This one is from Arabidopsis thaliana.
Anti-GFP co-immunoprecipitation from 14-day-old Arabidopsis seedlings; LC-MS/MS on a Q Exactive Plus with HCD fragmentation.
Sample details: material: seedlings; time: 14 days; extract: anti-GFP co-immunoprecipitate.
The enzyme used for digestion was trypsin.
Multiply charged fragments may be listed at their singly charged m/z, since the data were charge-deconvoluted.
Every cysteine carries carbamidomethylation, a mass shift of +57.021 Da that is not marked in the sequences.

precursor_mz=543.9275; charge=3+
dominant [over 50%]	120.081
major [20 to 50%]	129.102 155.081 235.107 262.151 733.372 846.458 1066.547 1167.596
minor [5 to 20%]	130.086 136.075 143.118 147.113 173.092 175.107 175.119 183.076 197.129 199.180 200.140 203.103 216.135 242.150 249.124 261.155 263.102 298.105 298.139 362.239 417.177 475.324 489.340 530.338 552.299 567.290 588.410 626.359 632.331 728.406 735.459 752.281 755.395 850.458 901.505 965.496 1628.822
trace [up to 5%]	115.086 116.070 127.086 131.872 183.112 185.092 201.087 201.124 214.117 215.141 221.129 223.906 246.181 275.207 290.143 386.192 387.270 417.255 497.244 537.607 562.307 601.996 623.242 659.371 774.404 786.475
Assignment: EADFTTDDM(+15.99)ILSKK [very strong, 99%]
Elemental formula: C69H112N16O27S; Precursor mass error: +0.2 ppm; Explained intensity: 42%; Cleavages seen: 10 of 13; Measured neutral mass: 1628.761 Da
Fragment assignments: 120.081 is Imm-F, 129.102 is y1-H2O, 130.086 is y1-NH3, 147.113 is y1, 173.092 is a2, 183.076 is b2-H2O, 201.087 is b2, 275.207 is y2, 298.105 is b3-H2O, 362.239 is y3, 475.324 is y4, 588.410 is y5, 786.475 is y7-CH4SO, 850.458 is y7, 965.496 is y8, 1066.547 is y9, 1167.596 is y10